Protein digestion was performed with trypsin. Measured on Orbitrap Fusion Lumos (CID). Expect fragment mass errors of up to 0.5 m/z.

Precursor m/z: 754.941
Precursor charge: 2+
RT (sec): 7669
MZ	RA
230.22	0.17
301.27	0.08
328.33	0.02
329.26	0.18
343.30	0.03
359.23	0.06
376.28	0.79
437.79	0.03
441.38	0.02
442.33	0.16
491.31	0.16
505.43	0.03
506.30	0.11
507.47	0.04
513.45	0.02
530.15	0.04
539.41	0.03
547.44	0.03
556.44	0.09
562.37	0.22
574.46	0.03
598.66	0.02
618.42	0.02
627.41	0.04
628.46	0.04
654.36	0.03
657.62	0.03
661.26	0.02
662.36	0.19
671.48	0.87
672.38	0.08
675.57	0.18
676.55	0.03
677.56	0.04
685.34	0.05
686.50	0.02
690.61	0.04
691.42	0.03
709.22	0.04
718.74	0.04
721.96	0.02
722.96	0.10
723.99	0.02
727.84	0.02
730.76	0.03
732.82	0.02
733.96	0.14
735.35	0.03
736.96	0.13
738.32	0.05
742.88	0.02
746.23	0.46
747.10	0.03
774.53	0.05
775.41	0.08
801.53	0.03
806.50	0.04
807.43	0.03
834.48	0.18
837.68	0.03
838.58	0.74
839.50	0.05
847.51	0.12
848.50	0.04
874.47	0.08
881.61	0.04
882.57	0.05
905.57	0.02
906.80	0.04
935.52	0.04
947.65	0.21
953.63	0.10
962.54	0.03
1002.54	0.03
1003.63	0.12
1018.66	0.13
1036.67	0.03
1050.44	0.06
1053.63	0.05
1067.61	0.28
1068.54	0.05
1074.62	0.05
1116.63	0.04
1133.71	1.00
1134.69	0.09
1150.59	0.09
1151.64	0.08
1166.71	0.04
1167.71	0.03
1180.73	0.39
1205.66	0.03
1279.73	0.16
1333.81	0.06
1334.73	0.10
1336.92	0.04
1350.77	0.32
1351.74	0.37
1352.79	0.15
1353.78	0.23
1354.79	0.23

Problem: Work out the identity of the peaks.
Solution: y1 (376.28), y2 (491.31), y3 (562.37), y4 (675.57), y5 (838.58), y6 (953.63), y7 (1067.61), y8 (1180.73), b1 (329.26), b2 (442.33), b3 (556.44), b4 (671.48), b5 (834.48), b6 (947.65), b7 (1018.66), b8 (1133.71), y6-H2O (935.52), b3-NH3 (539.41), b4-NH3 (654.36), b8-NH3 (1116.63), a1 (301.27), a5 (806.50), parent-H2O++ (746.23), b4 isotope (672.38), y4 isotope (676.55), y5 isotope (839.50), y7 isotope (1068.54), b8 isotope (1134.69)

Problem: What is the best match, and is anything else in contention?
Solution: [TMT6plex]-VLNDYLADK[TMT6plex]
ID confidence: 99%
Other possibilities: none found

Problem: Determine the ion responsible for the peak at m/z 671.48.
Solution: The m/z 671.48 peak is b4, meaning the first 4 residues (VLND), charge 1+.